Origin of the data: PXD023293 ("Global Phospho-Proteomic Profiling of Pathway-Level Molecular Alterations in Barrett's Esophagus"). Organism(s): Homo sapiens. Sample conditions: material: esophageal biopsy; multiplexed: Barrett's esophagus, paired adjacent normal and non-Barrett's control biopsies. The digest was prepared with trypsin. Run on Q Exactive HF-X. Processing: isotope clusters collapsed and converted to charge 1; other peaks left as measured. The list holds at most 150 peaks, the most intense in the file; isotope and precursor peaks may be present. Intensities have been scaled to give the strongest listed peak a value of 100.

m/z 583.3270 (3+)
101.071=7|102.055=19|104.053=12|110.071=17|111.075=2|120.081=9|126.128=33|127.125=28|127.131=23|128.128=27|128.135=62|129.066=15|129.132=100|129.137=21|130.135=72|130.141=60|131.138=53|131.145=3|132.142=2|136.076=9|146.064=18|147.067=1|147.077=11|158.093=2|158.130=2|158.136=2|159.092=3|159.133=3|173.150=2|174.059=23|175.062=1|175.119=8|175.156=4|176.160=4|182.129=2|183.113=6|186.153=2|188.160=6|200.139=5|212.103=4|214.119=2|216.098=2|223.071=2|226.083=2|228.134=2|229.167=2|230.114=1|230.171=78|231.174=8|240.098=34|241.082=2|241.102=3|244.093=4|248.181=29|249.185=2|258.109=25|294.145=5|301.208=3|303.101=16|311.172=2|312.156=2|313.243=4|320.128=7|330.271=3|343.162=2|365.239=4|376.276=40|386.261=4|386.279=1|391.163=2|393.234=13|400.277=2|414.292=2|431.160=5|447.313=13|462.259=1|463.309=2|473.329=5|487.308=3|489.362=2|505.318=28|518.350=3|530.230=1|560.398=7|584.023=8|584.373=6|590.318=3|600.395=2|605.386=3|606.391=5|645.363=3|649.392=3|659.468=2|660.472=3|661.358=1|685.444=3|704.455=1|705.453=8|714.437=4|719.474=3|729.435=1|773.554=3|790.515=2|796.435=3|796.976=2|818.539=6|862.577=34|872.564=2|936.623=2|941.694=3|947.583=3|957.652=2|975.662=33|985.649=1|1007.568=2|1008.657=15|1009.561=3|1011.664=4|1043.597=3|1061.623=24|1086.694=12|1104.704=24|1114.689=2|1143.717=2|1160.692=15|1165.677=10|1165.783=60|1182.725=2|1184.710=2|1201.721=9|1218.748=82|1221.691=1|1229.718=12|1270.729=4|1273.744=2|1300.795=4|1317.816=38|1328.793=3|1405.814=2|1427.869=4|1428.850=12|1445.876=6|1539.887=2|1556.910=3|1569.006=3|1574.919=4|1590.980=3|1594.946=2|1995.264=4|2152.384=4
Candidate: [+42.0106]-MEQVNELK[+229.1629]EK[+229.1629]
P(correct): 0.99
Mods: acetylation on the N-terminus, a TMT 6/10/11-plex tag on K8 and a TMT 6/10/11-plex tag on K10; Theoretical neutral mass: 1746.9592 Da; Error: +0.0 ppm; Intensity explained: 69%; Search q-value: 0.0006; Organism: Homo sapiens; Observed mass: 1746.959 Da; Residues whose order the peaks leave open: none
Marked peaks:
101.071 immonium Q
102.055 immonium E
104.053 immonium M
126.128 tag reporter
127.125 tag reporter
127.131 tag reporter
128.128 tag reporter
128.135 tag reporter
129.132 tag reporter
129.137 tag reporter
130.135 tag reporter
130.141 tag reporter
131.138 tag reporter
131.145 tag reporter
132.142 tag reporter isotope
146.064 a1
147.067 a1 isotope
174.059 b1
175.062 b1 isotope
200.139 internal-QV-CO
214.119 internal-VN
216.098 internal-NE-CO
226.083 internal-NE-H2O
228.134 internal-QV
230.114 internal-EQ-CO
230.171 tag ion
231.174 tag ion isotope
240.098 internal-EQ-H2O
241.102 internal-EQ-H2O isotope
244.093 internal-NE
258.109 internal-EQ
303.101 b2
343.162 internal-VNE
376.276 y1
431.160 b3
487.308 y2-H2O
505.318 y2
530.230 b4
600.395 internal-ELK[+229.1629]
714.437 y8-H2O++
729.435 internal-ELK[+229.1629]E
862.577 y3
957.652 y4-H2O
975.662 y4
1086.694 y5-H2O
1104.704 y5
1201.721 y6-NH3
1218.748 y6
1300.795 y7-NH3
1317.816 y7
1427.869 y8-H2O
1428.850 y8-NH3
1445.876 y8
1556.910 y9-H2O
1574.919 y9